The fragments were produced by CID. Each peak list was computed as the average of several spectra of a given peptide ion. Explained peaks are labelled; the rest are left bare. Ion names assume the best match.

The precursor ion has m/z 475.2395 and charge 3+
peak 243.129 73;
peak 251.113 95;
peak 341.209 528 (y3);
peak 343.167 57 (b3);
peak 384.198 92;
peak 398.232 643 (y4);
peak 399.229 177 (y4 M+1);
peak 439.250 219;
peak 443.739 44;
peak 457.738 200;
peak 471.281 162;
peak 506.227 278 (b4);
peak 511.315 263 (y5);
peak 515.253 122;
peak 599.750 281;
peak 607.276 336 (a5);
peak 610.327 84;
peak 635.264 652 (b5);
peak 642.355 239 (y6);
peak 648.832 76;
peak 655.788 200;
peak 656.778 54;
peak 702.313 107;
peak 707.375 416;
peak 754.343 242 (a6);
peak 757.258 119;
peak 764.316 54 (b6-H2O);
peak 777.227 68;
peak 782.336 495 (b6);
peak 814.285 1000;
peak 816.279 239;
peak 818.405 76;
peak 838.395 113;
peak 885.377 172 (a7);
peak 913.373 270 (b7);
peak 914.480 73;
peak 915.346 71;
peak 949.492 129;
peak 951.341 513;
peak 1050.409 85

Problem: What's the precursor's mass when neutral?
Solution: Evaluating 3 × (m/z − 1.00728) gives 1422.697 Da.

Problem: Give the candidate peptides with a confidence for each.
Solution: REGYEFMIGPPK [99%]

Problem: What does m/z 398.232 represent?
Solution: m/z 398.232 is identified as y4, representing the last 4 residues (GPPK), charge 1+.

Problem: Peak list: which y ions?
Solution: y3, y4, y5 and y6.